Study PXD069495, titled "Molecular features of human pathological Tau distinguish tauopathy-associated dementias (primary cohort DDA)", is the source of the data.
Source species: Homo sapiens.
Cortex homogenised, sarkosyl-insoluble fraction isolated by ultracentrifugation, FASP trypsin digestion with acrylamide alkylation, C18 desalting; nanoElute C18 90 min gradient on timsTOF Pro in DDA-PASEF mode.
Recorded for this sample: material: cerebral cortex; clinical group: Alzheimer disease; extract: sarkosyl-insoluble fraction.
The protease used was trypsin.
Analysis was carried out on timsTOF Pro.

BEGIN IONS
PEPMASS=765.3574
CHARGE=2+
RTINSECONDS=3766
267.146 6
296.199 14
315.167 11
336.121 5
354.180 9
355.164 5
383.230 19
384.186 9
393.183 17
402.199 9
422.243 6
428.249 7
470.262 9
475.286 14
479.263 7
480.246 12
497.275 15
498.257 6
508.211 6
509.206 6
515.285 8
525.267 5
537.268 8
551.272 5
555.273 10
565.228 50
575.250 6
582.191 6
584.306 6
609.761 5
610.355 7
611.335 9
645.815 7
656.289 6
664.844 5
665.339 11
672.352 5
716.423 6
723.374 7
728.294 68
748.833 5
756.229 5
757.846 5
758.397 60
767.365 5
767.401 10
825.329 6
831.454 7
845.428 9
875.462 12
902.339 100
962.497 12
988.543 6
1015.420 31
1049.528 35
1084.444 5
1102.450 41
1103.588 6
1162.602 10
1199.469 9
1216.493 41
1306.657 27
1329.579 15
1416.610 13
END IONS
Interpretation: ISLNSLC(pam)YGDMDK, probability 0.99
Modifications: propionamide on C7
Formula: C64H104N16O23S2
Theoretical neutral mass: 1528.6902 Da
Precursor mass error: +6.6 ppm
Cleavages seen: 10 of 12
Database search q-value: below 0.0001
Protein match: Copine-3 (CPNE3, O75131)
Taxon: Homo sapiens
Order not fixed by the main ion series: M11-K13
Peak labels:
* 902.339 = y7
* 728.294 = y6
* 565.228 = y5
* 1216.493 = y10
* 1102.450 = y9
* 1015.420 = y8
* 393.183 = y3
* 1329.579 = y11
* 497.275 = b5-H2O
* 296.199 = b3-H2O
* 1416.610 = y12
* 315.167 = internal-SLN
* 1199.469 = y10-NH3
* 402.199 = internal-SLNS
* 611.335 = b6-NH3
* 515.285 = b5
* 428.249 = b4
* 610.355 = b6-H2O
* 498.257 = b5-NH3
* 508.211 = y4
* 656.289 = y11-H2O^2+
* 1084.444 = y9-H2O
* 336.121 = internal-YGD